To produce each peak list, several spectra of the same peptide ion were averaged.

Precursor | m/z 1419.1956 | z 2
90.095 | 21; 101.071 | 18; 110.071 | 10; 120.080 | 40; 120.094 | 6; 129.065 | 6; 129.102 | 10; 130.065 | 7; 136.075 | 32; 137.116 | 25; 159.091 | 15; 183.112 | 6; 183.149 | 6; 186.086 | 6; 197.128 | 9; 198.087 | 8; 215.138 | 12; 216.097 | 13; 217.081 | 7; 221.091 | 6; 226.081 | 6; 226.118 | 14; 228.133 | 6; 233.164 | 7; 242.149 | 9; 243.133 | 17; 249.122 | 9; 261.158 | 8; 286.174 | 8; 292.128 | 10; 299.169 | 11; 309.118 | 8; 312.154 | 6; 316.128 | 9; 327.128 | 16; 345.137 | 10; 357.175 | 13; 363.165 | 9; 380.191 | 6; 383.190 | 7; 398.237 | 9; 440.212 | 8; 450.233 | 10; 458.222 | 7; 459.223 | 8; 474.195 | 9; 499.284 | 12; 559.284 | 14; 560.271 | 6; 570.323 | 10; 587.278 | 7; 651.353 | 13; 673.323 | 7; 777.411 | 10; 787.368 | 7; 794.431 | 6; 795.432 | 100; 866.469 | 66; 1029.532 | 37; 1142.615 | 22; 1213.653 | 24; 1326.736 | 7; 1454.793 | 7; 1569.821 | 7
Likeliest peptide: IENTFLSEDQVDQLALYAPQ(+0.98)ATVN(+0.98)R
Est. probability: 0.15
Other contenders: IENTFLSEDQ(+0.98)VDQLALYAPQ(+0.98)ATVNR (0.10); IENTFLSEDQVDQ(+0.98)LALYAPQ(+0.98)ATVNR (0.10); IENTFLSEDQ(+0.98)VDQ(+0.98)LALYAPQATVNR (0.10); none of these (0.55)
The doubt is over which residue is modified.
Assigned peaks, taking the likeliest candidate: 101.071: imm. Q, 120.080: imm. F, 136.075: imm. Y, 215.138: a2, 243.133: b2, 357.175: b3, 440.212: b4-H2O, 458.222: b4, 587.278: b5-H2O, 651.353: y12-NH3^2+, 673.323: y6-NH3, 787.368: y7

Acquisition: Taxon: Escherichia coli. Fragmentation by HCD.